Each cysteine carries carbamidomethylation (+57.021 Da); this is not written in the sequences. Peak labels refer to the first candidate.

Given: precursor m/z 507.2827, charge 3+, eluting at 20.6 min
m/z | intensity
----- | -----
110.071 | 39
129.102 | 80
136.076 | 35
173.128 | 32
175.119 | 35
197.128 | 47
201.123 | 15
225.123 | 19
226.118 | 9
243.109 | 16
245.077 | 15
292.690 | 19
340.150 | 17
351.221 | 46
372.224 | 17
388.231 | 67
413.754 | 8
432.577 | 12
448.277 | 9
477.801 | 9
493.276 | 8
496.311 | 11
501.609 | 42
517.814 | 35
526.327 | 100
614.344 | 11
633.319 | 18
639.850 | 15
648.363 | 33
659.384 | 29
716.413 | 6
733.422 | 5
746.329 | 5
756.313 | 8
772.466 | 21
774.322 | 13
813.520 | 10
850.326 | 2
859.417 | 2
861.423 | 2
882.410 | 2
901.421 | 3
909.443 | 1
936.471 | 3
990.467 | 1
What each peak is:
mz,ion
175.119,y1 +R
292.690,y4^2+ +RRP
413.754,y6^2+ +LE
477.801,y7^2+ +K
526.327,y8^2+ +P
648.363,y10^2+ +DE
432.577,y10^3+
225.123,b2 +[Gln->pyro-Glu]-QL
340.150,b3 +D
936.471,b8
517.814,y8-17^2+
639.850,y10-17^2+
197.128,a2
501.609,parent-17^3+
245.077,int. DE
Sequences that fit: {"[Gln->pyro-Glu]-QLDEPKLERRPR": "confident, 99%"}
Share of listed intensity explained: 44%; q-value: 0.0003; Protein: Eukaryotic translation initiation factor 4B (EIF4B, P23588)

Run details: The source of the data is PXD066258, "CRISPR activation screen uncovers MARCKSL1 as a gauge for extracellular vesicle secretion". Sample: Homo sapiens. Enzyme: trypsin. Precursors were fragmented using HCD.